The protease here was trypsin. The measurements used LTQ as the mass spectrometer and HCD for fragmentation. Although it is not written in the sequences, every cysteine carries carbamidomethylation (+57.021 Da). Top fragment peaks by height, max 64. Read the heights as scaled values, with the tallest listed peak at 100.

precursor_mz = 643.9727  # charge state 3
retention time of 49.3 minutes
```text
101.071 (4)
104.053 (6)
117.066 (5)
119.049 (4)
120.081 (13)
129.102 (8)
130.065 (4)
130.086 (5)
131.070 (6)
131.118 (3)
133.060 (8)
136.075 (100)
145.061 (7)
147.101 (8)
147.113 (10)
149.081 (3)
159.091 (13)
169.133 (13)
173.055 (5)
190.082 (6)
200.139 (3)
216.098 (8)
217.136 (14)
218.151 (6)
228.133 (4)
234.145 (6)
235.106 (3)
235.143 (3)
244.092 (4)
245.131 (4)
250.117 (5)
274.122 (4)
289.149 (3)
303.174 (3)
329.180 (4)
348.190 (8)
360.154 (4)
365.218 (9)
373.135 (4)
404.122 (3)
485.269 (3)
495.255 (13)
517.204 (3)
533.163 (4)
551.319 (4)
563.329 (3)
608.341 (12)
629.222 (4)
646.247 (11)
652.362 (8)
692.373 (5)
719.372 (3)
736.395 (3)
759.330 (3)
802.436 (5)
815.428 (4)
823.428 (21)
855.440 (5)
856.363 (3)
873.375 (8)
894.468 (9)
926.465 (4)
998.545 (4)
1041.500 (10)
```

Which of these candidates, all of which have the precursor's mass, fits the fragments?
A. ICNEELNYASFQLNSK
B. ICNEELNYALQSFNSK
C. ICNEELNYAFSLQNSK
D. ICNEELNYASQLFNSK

Option D. b and y ions with a match: 11 for A, 11 for B, 10 for C and 13 for D.

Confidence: very strong
Matched peaks:
  136.075 Imm-Y
  823.428 y7
  495.255 y4
  120.081 Imm-F
  608.341 y5
  646.247 b5
  147.113 y1
  894.468 y8
  348.190 y3
  873.375 b7
  216.098 int SQ
  129.102 y1-H2O
  234.145 y2
  130.086 y1-NH3
  274.122 b2
  373.135 int NEE
  629.222 b5-NH3
  329.180 int SQL
  228.133 int LN
  533.163 int CNEE
  244.092 int NE
  101.071 Imm-Q
  719.372 y6-NH3
  517.204 b4
  235.106 int YA
  759.330 b6
  200.139 int LN-CO
  736.395 y6
  404.122 int CNE